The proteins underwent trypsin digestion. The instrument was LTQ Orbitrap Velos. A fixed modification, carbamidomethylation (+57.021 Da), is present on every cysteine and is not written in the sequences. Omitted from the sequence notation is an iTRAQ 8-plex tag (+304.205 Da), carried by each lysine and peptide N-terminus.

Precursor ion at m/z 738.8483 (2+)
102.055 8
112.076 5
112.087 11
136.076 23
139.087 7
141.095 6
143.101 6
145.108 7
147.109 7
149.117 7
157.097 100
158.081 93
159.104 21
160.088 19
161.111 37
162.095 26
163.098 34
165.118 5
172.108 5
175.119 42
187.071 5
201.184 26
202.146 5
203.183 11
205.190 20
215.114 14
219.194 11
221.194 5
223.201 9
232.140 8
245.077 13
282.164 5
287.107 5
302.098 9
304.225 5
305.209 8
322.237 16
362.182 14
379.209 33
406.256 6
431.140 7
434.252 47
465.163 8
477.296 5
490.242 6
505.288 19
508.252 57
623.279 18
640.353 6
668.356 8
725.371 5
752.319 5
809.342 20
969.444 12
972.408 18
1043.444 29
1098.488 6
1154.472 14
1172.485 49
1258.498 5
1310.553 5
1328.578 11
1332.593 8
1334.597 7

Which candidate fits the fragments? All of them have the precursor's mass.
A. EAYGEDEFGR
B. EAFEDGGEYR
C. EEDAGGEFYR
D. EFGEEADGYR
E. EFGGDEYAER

Answer: A (EAYGEDEFGR). The number of matched b and y ions is 15 for A, 5 for B, 3 for C, 3 for D and 3 for E.

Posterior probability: 99%
Peak labels: 508.252 -> y4, 434.252 -> b1, 175.119 -> y1, 379.209 -> y3, 1043.444 -> y9, 136.076 -> immonium Y, 809.342 -> y7, 505.288 -> b2, 972.408 -> y8, 623.279 -> y5, 215.114 -> y2-17, 362.182 -> y3-17, 969.444 -> b6, 112.087 -> immonium R-17, 302.098 -> int GED, 102.055 -> immonium E, 668.356 -> b3, 232.140 -> y2, 465.163 -> int YGED, 431.140 -> int GEDE, 406.256 -> a1, 1098.488 -> b7, 490.242 -> y4-18, 640.353 -> a3, 752.319 -> y6, 725.371 -> b4, 477.296 -> a2